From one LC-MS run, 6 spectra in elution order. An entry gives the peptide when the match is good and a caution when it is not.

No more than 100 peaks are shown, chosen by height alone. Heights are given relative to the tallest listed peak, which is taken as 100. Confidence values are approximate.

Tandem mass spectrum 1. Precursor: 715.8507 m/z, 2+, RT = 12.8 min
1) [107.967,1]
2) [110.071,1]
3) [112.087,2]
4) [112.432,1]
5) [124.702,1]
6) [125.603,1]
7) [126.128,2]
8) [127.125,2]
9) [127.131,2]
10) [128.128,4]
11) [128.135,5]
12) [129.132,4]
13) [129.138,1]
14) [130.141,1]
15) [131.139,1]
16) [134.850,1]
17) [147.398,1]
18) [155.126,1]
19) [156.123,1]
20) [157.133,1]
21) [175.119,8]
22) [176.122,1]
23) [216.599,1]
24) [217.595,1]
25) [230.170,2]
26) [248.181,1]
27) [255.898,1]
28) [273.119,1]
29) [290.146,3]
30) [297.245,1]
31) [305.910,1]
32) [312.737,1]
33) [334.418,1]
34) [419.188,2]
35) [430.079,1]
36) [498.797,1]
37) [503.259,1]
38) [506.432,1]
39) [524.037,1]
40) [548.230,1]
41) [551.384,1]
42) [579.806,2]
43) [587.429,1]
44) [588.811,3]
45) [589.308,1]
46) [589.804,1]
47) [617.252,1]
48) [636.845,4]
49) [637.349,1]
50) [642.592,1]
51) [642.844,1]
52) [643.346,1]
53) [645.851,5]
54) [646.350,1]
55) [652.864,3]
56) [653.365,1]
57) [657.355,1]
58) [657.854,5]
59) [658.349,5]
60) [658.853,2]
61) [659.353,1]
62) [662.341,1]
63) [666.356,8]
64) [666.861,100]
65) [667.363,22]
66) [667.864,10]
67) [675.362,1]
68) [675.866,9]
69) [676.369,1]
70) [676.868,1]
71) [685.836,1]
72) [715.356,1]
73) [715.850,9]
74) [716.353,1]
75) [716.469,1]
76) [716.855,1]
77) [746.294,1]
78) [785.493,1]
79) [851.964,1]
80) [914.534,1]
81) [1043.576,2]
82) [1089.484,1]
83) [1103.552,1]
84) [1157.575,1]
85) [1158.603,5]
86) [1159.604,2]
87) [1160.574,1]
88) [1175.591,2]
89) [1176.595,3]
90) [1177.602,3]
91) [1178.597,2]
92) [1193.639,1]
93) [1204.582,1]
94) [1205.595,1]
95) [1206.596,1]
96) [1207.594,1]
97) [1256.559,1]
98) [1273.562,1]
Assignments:
175.119 → y1 +R
290.146 → y2 +D
419.188 → y3 +E
548.230 → y4 +E
587.429 → b1 +[TMT6plex]-K[TMT6plex]
1256.559 → b6
273.119 → y2-17
617.252 → y5-98
746.294 → y6-98
785.493 → b3-98
914.534 → b4-98
1043.576 → b5-98
1158.603 → b6-98
579.806 → b6-98(2+)
666.861 → precursor-98(2+)
715.850 → precursor(2+)
112.087 → R-17 immonium
230.170 → whole tag
126.128 → reporter
127.125 → reporter
127.131 → reporter
128.128 → reporter
128.135 → reporter
129.132 → reporter
129.138 → reporter
130.141 → reporter
131.139 → reporter
176.122 → y1 isotope
667.363 → precursor-98(2+) isotope
667.864 → precursor-98(2+) 2nd isotope
716.353 → precursor(2+) isotope
716.855 → precursor(2+) 2nd isotope
1159.604 → b6-98 isotope
Sequence: [TMT6plex]-K[TMT6plex]ES[Phospho]EEDR
Confidence in the match: strong
Theoretical neutral mass: 1429.6856 Da
Error: +0.9 ppm

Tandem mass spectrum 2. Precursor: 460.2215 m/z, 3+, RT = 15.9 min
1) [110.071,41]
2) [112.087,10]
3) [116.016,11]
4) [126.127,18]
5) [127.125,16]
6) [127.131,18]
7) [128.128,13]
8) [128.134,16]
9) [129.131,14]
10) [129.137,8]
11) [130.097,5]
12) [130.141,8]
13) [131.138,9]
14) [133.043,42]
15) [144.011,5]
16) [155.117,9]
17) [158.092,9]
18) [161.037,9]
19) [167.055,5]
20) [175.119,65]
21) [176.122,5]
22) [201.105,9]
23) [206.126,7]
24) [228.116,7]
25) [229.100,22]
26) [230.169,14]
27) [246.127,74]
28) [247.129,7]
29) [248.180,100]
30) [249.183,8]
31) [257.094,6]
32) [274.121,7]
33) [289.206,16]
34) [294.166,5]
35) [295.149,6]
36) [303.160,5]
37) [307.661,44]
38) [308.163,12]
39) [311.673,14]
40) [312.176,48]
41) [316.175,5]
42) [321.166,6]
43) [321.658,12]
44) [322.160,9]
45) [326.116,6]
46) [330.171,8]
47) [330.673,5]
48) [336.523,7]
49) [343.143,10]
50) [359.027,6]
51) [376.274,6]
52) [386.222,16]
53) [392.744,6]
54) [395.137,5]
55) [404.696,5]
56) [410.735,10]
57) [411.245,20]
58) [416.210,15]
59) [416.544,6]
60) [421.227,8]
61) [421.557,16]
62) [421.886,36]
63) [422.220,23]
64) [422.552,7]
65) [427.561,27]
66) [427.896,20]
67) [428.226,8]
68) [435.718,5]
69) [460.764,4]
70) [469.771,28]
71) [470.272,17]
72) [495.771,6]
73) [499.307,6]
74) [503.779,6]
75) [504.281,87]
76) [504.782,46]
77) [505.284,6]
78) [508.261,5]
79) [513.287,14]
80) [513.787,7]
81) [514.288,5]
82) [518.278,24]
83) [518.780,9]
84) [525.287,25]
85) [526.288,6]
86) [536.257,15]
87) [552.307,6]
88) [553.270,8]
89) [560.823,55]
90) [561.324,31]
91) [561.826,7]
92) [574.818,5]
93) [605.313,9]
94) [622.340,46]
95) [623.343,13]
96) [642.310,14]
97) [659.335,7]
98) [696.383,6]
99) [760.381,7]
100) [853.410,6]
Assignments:
175.119 → y1 +R
312.176 → y2 +H
411.245 → y3 +V
206.126 → y3(2+)
525.287 → y4 +N
622.340 → y5 +P
311.673 → y5(2+)
158.092 → y1-17
294.166 → y2-18
295.149 → y2-17
508.261 → y4-17
605.313 → y5-17
303.160 → y5-17(2+)
659.335 → b4-98
427.561 → precursor-98(3+)
110.071 → H immonium
112.087 → R-17 immonium
133.043 → C(cam) immonium
230.169 → whole tag
126.127 → reporter
127.125 → reporter
127.131 → reporter
128.128 → reporter
128.134 → reporter
129.131 → reporter
129.137 → reporter
130.141 → reporter
131.138 → reporter
176.122 → y1 isotope
427.896 → precursor-98(3+) isotope
428.226 → precursor-98(3+) 2nd isotope
526.288 → y4 isotope
623.343 → y5 isotope
Sequence: [TMT6plex]-C[Carbamidomethyl]LSS[Phospho]PNVHR
Confidence in the match: moderate
Runners-up: [TMT6plex]-C[Carbamidomethyl]LS[Phospho]SPNVHR [very weak]
These differ only in where the modification sits.

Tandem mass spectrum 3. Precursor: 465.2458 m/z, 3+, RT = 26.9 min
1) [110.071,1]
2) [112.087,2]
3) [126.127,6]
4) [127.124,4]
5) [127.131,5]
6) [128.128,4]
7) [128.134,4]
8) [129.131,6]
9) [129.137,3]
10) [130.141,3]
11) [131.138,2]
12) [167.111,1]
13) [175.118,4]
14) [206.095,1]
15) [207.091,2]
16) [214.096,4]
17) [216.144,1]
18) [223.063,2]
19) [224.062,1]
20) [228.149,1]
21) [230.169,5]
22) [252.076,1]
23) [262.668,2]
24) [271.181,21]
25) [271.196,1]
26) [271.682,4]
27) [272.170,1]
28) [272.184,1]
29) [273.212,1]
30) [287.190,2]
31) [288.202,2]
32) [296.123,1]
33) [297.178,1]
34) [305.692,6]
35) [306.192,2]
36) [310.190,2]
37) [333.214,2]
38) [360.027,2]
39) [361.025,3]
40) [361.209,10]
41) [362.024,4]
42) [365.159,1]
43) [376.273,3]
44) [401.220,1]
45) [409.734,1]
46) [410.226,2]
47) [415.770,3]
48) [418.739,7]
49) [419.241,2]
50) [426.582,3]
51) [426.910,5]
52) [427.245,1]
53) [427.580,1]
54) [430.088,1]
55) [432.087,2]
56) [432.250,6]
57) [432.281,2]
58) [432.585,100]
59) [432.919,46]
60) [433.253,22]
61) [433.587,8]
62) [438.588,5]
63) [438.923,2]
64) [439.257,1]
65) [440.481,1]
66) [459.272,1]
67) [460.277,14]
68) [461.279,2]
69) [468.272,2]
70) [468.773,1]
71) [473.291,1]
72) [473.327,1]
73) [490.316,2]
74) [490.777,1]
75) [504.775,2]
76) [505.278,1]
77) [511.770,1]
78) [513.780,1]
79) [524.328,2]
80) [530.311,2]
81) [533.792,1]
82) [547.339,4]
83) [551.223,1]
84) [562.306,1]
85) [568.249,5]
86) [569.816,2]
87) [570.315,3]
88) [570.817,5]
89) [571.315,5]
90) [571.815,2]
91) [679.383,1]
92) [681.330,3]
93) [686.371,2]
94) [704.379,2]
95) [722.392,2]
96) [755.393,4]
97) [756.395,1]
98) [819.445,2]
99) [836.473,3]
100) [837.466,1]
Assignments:
175.118 → y1 +R
288.202 → y2 +L
271.181 → y4(2+) +PR
361.209 → b1 +[TMT6plex]-M
460.277 → b2 +V
686.371 → b4 +PE
524.328 → y4-17
262.668 → y4-17(2+)
305.692 → y5-98(2+)
836.473 → y7-98
418.739 → y7-98(2+)
468.272 → y8-98(2+)
755.393 → b5-98
504.775 → b7-98(2+)
333.214 → a1
432.281 → a2
432.585 → precursor-98(3+)
112.087 → R-17 immonium
230.169 → whole tag
126.127 → reporter
127.124 → reporter
127.131 → reporter
128.128 → reporter
128.134 → reporter
129.131 → reporter
129.137 → reporter
130.141 → reporter
131.138 → reporter
271.682 → y4(2+) isotope
272.184 → y4(2+) 2nd isotope
306.192 → y5-98(2+) isotope
419.241 → y7-98(2+) isotope
432.919 → precursor-98(3+) isotope
433.253 → precursor-98(3+) 2nd isotope
433.587 → precursor-98(3+) 3rd isotope
461.279 → b2 isotope
468.773 → y8-98(2+) isotope
505.278 → b7-98(2+) isotope
756.395 → b5-98 isotope
Sequence: [TMT6plex]-MVPES[Phospho]PRLR
Confidence in the match: strong
Theoretical neutral mass: 1392.7152 Da
Error: +0.3 ppm

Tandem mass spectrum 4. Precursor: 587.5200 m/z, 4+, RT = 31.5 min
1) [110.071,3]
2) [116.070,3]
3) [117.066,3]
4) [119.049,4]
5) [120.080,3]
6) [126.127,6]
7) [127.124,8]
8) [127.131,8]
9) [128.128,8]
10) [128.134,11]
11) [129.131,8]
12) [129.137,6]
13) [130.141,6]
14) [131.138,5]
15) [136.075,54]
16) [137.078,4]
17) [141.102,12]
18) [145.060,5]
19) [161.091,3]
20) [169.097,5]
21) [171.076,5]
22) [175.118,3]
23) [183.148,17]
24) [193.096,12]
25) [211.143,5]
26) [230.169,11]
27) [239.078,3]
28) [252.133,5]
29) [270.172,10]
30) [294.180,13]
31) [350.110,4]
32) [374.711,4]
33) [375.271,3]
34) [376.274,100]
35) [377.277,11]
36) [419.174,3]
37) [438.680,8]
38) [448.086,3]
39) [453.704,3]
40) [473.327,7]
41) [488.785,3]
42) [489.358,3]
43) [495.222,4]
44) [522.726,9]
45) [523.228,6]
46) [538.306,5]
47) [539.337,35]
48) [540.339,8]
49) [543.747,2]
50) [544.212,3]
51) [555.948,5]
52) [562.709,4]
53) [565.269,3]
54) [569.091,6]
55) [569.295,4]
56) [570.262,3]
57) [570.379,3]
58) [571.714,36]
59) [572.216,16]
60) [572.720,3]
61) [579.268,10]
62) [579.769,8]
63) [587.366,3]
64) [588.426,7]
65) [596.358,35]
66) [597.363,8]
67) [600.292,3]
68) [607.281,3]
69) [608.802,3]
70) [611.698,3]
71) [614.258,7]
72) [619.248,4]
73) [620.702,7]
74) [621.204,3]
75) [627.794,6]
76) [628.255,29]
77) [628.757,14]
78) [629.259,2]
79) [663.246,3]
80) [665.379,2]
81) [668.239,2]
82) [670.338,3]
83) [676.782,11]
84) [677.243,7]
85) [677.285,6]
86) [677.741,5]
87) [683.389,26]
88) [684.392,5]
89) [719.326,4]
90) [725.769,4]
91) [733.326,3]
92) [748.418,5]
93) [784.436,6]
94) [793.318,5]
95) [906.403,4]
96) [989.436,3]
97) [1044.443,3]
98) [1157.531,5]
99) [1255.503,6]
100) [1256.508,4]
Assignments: nothing assigned
Sequence: unknown

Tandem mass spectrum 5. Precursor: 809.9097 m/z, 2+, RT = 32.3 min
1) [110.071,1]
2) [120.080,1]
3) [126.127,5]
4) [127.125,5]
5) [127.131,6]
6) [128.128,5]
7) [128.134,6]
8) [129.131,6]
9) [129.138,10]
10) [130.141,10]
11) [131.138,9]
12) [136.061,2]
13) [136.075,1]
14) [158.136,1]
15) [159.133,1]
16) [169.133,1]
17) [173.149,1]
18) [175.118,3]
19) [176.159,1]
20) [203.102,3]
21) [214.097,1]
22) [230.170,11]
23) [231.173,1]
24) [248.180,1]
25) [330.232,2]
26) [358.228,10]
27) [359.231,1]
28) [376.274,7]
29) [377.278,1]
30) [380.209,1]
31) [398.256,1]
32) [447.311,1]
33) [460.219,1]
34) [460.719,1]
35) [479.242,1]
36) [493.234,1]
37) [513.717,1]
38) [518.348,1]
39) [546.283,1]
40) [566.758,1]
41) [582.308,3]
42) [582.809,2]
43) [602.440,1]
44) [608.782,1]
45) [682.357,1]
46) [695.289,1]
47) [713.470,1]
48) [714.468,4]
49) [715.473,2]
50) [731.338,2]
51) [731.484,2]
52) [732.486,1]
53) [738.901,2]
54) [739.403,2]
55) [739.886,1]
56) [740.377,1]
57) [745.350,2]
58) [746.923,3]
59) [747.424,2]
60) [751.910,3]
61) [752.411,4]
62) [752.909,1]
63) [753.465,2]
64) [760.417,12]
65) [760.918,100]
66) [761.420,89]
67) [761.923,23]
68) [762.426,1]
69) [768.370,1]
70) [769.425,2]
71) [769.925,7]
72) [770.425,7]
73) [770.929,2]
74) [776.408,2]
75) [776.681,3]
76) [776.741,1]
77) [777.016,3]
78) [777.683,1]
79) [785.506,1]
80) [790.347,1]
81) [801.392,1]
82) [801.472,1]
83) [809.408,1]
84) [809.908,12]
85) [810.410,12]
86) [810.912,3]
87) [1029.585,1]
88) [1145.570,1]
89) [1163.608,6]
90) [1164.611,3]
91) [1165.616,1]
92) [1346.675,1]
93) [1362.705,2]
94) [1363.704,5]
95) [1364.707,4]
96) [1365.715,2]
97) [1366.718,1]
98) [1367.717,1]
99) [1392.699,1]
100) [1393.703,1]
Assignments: nothing assigned
Sequence: no peptide assigned

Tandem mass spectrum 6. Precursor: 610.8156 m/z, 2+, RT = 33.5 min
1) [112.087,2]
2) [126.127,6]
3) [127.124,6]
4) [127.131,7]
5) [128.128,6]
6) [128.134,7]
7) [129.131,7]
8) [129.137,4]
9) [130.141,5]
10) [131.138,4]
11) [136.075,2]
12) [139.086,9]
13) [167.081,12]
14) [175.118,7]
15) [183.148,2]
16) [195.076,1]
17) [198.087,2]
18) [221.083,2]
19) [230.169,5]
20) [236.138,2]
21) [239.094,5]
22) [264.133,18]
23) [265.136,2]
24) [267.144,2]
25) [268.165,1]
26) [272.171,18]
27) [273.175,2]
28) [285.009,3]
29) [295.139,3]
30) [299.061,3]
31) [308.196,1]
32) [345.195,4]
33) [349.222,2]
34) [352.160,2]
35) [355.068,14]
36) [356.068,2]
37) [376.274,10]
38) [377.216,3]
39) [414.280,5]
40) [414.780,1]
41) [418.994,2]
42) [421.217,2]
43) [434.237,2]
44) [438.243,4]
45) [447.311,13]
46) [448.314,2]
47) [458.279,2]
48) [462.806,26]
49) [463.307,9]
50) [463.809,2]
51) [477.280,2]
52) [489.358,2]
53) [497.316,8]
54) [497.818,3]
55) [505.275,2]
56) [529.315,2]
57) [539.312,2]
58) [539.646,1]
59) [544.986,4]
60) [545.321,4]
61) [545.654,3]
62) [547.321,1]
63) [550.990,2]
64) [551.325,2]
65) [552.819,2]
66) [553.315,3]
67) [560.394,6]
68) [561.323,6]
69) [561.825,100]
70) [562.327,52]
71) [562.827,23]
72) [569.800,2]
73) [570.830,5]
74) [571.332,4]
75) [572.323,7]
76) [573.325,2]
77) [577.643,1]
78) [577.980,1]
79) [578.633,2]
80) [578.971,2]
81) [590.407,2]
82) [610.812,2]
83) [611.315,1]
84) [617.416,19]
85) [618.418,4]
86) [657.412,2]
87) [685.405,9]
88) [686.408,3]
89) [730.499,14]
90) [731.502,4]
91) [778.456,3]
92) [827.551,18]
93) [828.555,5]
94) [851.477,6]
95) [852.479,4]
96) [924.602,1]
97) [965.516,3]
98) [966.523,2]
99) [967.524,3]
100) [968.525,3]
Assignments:
175.118 → y1 +R
272.171 → y2 +P
345.195 → b1 +[TMT6plex]-D
458.279 → b2 +L
572.323 → b3 +N
685.405 → b4 +L
438.243 → y4-98
551.325 → y5-98
778.456 → y7-98
851.477 → b6-98
657.412 → a4
561.825 → precursor-98(2+)
610.812 → precursor(2+)
112.087 → R-17 immonium
230.169 → whole tag
126.127 → reporter
127.124 → reporter
127.131 → reporter
128.128 → reporter
128.134 → reporter
129.131 → reporter
129.137 → reporter
130.141 → reporter
131.138 → reporter
273.175 → y2 isotope
562.327 → precursor-98(2+) isotope
562.827 → precursor-98(2+) 2nd isotope
573.325 → b3 isotope
611.315 → precursor(2+) isotope
686.408 → b4 isotope
852.479 → b6-98 isotope
Sequence: [TMT6plex]-DLNLPS[Phospho]PR
Confidence in the match: strong
Theoretical neutral mass: 1219.6165 Da
Error: +0.1 ppm

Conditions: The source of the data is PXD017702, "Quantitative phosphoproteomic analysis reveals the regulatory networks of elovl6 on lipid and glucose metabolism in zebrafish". The material is from Danio rerio. Experimental condition: material: liver; extract: IMAC phosphopeptide enrichment; tmt mix: wild type and elovl6 knockout livers. Proteolysis: trypsin. The fragmentation method was HCD, and the measurements were made on Q Exactive Plus.